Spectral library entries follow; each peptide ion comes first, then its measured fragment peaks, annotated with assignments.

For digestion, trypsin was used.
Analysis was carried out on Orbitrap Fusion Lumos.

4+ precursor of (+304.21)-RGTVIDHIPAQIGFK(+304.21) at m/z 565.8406
110.0710 77 immonium H
169.0968 54 internal-PA
186.1233 47
214.1543 15
226.8217 61
230.1695 27
269.1606 25
297.1550 187 internal-PAQ
299.6974 15 y2++
305.2136 20 intact tag
352.5463 30
361.8790 80 b7+++
382.2440 21
388.2881 16
399.5733 40 b8+++
451.3197 268 y1
455.6034 54 b10+++
461.2783 35
473.7849 981 b6++
489.2925 32
498.2875 31 b11+++
528.3167 86
542.3141 999 b7++
584.8586 73
598.3896 133 y2
598.8561 343 b8++
647.3821 32 b9++
655.4092 433 y3
682.9014 75 b10++
702.7137 20
746.9294 37 b11++
768.4926 109 y4
791.4431 17
879.5242 32 y5-NH3
896.5507 17 y5
929.5328 18 b6-NH3
946.5631 129 b6
1083.6202 65 b7
1168.7146 20 a8
1196.7064 29 b8
Confidence: 0.99

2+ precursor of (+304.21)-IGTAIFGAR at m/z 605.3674
110.0710 92
175.1185 167 y1
226.8138 64
226.8301 58
230.1698 64
286.1502 34 y3-NH3
305.2140 94 intact tag
323.2241 54
376.2509 61
390.3026 57 a1
418.2977 165 b1
433.2189 52 y4-NH3
451.3183 54
489.3348 105
509.3043 40
546.3547 31
576.3707 31 b3
622.3878 48
647.4043 138 b4
702.4460 58
712.3964 32
750.4475 37
759.3959 40
760.3970 42
760.4879 103 b5
775.3909 56
792.4348 118 y8
801.4801 32
833.4785 27
851.4924 28
905.5145 42
964.5766 40 b7
980.5624 120
1036.5822 86
1037.5853 128
1048.5886 339
1052.6000 694
1054.6062 999
1082.5997 72
1083.6019 76
Confidence: 0.99

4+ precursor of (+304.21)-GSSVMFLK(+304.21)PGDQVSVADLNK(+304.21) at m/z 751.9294
120.0806 66 immonium F
226.8218 112
230.1698 53
270.1076 52 internal-PGD
305.2137 155 intact tag
388.2874 195
398.1661 139 internal-PGDQ
404.2827 45
450.1610 39
451.3193 198 y1
461.3038 44
469.2389 41
497.2341 101 internal-PGDQV
536.2988 57 b3
548.3334 41 y2-NH3
565.3622 384 y2
584.2661 43 internal-PGDQVS
604.3617 129
605.3650 283
635.3676 191 b4
678.4461 109 y3
715.9370 93
716.4390 111
724.4381 190
729.9342 907 b8++
730.4355 999 b8++ M+1
766.4076 180 b5
793.4725 139 y4
864.5049 146 y5
864.9843 54
869.3987 63
913.4753 92 b6
928.5126 41 b12++
929.0152 68 b12++ M+1
978.5490 53
1013.0593 54 b14-NH3++
1026.5608 59 b7
1043.5820 40
1050.6107 53 y7
1302.7314 51
Confidence: 0.99

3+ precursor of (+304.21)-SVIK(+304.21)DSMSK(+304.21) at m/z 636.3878
226.8257 123
230.1697 197
305.2137 105 intact tag
388.2867 58
390.3022 42
392.2459 154 b1
418.2979 139
425.2766 88
451.3189 87 y1
491.3139 190 b2
538.3519 111 y2
576.3654 123 b5++
604.3963 70 b3
619.8826 40 b6++
669.3915 41 y3
709.8918 92
756.4232 158 y4
855.4880 202
873.5147 128
874.0140 223
874.4774 295
876.0132 164
876.5134 502
877.0150 999
996.6088 61
997.6083 94
1111.6521 48
1115.6527 61
1149.6333 52
1418.7803 147
1448.8129 44
1523.8638 94
1580.8815 79
1584.8726 83
1585.8759 110
1586.8170 105
1594.8661 79
1596.9047 247
1597.9089 280
1598.9037 361
Confidence: 0.99

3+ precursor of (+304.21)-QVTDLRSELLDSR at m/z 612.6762
158.0919 26 y1-NH3
175.1185 49 y1
226.8219 231
230.1697 39
245.1236 43 y2-NH3
253.1651 21
262.1504 999 y2
305.2134 23 intact tag
356.0693 30
358.0670 26
377.1764 20 y3
433.2718 101 b1
451.3199 52
509.3030 26 b6++
532.3408 59 b2
544.8053 734 y9++
603.3455 73 y5
606.6710 28 p-H2O+++
617.3414 56 b8++
673.8819 29 b9++
730.4155 33
747.4153 32
748.4152 362 b4
751.9455 21
755.4780 23
787.9374 390 b11++
819.4205 104 y7
827.4601 334
832.4387 71
837.9453 64
840.4529 32
840.9492 264
841.4498 391
958.4943 31 y8-NH3
1071.5765 26 y9-NH3
1287.6577 30 y11-NH3
1413.7379 27
1419.7489 144
1420.7476 197
1448.7485 24
Confidence: 0.99

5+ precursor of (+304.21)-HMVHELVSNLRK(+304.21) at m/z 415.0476
110.0711 107 immonium H
119.0852 25
174.9919 38
207.6427 40
221.6405 22 b1++
226.8219 509
238.1172 37
243.1335 35
250.9997 61
261.1541 34
277.3969 22
281.0625 25
281.0802 48
305.2138 51 intact tag
326.9648 95
327.0063 30
341.8621 39
344.9756 999
351.2016 348
361.1154 32
369.0320 31
391.2263 81
399.0177 137
405.2247 67 b4++
419.2560 38
433.0477 68
442.2722 58 b1
451.3196 435 y1
461.2933 99 y5++
469.7458 79 b5++
508.3393 51
510.8276 65 y6++
532.3380 37
567.3679 32 y7++
573.3114 41 b2
672.3809 106 b3
745.2842 25
767.4576 23
Confidence: 0.99